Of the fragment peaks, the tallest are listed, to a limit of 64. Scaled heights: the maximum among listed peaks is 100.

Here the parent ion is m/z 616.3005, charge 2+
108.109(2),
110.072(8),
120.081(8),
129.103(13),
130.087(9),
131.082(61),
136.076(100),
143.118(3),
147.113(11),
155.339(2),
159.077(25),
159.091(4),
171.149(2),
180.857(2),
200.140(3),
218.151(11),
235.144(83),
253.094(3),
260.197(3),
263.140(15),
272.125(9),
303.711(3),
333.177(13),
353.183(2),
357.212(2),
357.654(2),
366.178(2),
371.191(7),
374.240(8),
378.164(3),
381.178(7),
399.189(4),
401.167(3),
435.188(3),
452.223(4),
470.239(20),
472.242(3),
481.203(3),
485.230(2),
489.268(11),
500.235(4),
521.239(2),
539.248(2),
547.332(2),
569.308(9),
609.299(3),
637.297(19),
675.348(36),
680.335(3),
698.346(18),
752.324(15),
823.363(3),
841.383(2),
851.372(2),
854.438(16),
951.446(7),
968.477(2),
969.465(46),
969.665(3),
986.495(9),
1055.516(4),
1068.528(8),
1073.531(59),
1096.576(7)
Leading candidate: YVDGVEVHN[Deamidated]AK
Certainty: 99%
Mods: deamidation on N9
Chemical formula: C54H82N14O19
Explained intensity: 57%
Cleavages seen: 10 of 10
Measured neutral mass: 1230.586 Da
Matched peaks:
108.109(2) [?],
110.072(8) [imm. H],
120.081(8) [?],
129.103(13) [y1-18],
130.087(9) [y1-17],
131.082(61) [?],
136.076(100) [imm. Y],
143.118(3) [?],
147.113(11) [y1],
155.339(2) [?],
159.077(25) [?],
159.091(4) [?],
171.149(2) [?],
180.857(2) [?],
200.140(3) [y2-18],
218.151(11) [y2],
235.144(83) [a2],
253.094(3) [int(HN[Deamidated])],
260.197(3) [?],
263.140(15) [b2],
272.125(9) [int(VDG)],
303.711(3) [?],
333.177(13) [y3],
353.183(2) [?],
357.212(2) [?],
357.654(2) [?],
366.178(2) [int(EVH)],
371.191(7) [int(VDGV)],
374.240(8) [?],
378.164(3) [b3],
381.178(7) [?],
399.189(4) [?],
401.167(3) [int(DGVE)],
435.188(3) [b4],
452.223(4) [y4-18],
470.239(20) [y4],
472.242(3) [?],
481.203(3) [int(EVHN[Deamidated])],
485.230(2) [y9(2+)],
489.268(11) [?],
500.235(4) [?],
521.239(2) [?],
539.248(2) [?],
547.332(2) [?],
569.308(9) [y5],
609.299(3) [?],
637.297(19) [?],
675.348(36) [?],
680.335(3) [y6-18],
698.346(18) [y6],
752.324(15) [?],
823.363(3) [?],
841.383(2) [?],
851.372(2) [?],
854.438(16) [y8],
951.446(7) [y9-18],
968.477(2) [?],
969.465(46) [y9],
969.665(3) [?],
986.495(9) [?],
1055.516(4) [?],
1068.528(8) [y10],
1073.531(59) [?],
1096.576(7) [?]

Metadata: The specimen is from Homo sapiens. Fragmentation by HCD.